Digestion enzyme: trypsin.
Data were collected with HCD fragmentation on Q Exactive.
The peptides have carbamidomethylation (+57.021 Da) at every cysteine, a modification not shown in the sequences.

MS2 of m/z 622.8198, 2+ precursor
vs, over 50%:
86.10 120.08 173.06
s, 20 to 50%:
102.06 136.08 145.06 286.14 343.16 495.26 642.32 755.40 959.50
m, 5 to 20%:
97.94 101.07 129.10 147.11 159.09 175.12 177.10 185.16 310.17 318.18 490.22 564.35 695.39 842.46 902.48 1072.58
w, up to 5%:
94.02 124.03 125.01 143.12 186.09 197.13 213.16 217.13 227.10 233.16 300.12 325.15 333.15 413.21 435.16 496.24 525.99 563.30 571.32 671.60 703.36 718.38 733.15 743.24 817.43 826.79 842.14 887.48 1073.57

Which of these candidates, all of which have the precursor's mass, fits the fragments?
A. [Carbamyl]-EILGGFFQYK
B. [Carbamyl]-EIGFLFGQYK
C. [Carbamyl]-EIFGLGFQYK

[Carbamyl]-EIGFLFGQYK, labeled B. Counting the matched b and y ions gives 6 for A, 12 for B and 9 for C.

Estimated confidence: 90%
Annotated peaks:
b1	173.06
imm(L/I)	86.10
imm(F)	120.08
b3	343.16
a1	145.06
imm(E)	102.06
y5	642.32
y4	495.26
y8	959.50
imm(Y)	136.08
y6	755.40
b2	286.14
int. IGF	318.18
y7	902.48
y9	1072.58
y2	310.17
y1-H2O	129.10
b4	490.22
imm(Q)	101.07
y1	147.11
int. GQ	186.09
int. FGQ	333.15
b3-H2O	325.15